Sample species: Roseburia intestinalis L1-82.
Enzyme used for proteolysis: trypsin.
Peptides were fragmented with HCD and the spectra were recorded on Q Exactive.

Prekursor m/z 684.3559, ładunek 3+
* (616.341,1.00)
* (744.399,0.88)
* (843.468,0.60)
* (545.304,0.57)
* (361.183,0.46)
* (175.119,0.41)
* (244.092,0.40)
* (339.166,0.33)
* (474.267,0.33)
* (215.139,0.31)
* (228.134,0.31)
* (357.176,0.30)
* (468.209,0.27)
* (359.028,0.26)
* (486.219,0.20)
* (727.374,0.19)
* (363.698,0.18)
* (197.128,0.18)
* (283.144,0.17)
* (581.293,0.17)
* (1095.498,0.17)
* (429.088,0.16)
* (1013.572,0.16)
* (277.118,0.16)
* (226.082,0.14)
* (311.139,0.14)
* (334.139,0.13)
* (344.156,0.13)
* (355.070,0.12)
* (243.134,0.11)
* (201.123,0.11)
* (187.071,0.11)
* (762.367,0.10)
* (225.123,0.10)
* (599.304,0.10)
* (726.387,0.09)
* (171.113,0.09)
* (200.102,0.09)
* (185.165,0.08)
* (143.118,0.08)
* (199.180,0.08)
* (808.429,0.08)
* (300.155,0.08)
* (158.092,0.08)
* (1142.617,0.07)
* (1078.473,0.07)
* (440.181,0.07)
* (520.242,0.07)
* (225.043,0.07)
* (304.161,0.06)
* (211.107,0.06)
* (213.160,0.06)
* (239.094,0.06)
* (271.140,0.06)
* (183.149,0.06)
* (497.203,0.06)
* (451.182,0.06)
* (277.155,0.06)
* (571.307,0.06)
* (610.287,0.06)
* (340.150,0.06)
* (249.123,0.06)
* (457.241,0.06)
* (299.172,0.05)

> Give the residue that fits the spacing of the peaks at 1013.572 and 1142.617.
Observed 129.045, residue mass 129.043, matched to glutamate (E).

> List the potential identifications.
1. ELNEIYFEGIVQAAIGER [99%]

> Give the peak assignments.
{"175.119": "y1 +R", "304.161": "y2 +E", "361.183": "y3 +G", "474.267": "y4 +I", "545.304": "y5 +A", "616.341": "y6 +A", "744.399": "y7 +Q", "843.468": "y8 +V", "1013.572": "y10 +GI", "1142.617": "y11 +E", "243.134": "b2 +EL", "357.176": "b3 +N", "486.219": "b4 +E", "599.304": "b5 +I", "762.367": "b6 +Y", "1095.498": "b9 +FEG", "158.092": "y1-NH3", "344.156": "y3-NH3", "457.241": "y4-NH3", "726.387": "y7-H2O", "727.374": "y7-NH3", "363.698": "y7-H2O(2+)", "225.123": "b2-H2O", "339.166": "b3-H2O", "340.150": "b3-NH3", "468.209": "b4-H2O", "581.293": "b5-H2O", "1078.473": "b9-NH3", "215.139": "a2", "571.307": "a5", "143.118": "int. GI-CO", "171.113": "int. GI", "185.165": "int. IV-CO", "187.071": "int. EG", "200.102": "int. QA", "213.160": "int. IV", "226.082": "int. NE-H2O", "228.134": "int. LN", "244.092": "int. NE", "249.123": "int. FE-CO", "271.140": "int. QAA", "277.118": "int. FE", "277.155": "int. IY", "283.144": "int. YF-CO", "299.172": "int. VQA", "300.155": "int. EGI", "311.139": "int. YF", "334.139": "int. FEG", "440.181": "int. YFE", "497.203": "int. YFEG", "520.242": "int. NEIY"}

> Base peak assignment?
m/z 616.341 corresponds to y6, i.e. the last 6 residues (AAIGER), charge 1+.

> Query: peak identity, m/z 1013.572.
The identity of the m/z 1013.572 peak is y10: the last 10 residues (GIVQAAIGER), charge 1+.

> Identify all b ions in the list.
b2, b3, b4, b5, b6 and b9.